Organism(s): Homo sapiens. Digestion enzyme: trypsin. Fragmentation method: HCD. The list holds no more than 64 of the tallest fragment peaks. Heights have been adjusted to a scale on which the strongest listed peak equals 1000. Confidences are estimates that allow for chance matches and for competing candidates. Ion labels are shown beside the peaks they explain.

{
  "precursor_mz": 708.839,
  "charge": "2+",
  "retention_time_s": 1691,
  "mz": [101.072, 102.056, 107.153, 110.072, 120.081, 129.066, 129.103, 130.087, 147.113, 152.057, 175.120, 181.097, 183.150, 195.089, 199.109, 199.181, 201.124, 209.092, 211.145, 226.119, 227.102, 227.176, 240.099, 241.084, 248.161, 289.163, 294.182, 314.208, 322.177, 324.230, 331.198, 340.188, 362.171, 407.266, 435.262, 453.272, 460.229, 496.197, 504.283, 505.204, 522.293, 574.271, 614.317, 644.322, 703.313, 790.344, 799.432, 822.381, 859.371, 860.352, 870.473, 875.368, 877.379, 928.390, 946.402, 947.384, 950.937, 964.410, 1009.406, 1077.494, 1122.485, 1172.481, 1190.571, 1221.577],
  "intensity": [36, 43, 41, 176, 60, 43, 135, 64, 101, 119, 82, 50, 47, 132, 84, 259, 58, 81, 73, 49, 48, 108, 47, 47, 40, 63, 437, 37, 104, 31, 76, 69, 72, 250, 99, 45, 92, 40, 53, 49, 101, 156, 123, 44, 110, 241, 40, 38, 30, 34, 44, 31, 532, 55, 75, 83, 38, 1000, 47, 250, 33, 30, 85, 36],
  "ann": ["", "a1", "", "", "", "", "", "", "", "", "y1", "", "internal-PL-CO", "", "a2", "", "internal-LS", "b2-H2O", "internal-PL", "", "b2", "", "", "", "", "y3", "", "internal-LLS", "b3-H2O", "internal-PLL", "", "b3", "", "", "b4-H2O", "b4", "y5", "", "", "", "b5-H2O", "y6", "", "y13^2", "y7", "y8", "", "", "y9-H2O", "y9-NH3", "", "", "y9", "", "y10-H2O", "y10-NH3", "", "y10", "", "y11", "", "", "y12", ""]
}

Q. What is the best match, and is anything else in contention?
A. EPLLSSSENGNGGR - very high
Likely interfering peptide: ILEQEEEEEQAGKPGEPSK/3 at m/z 709.68, with y1 147.11, b2 227.18, y3 331.20, y6 614.32, y8 799.43, y9 870.47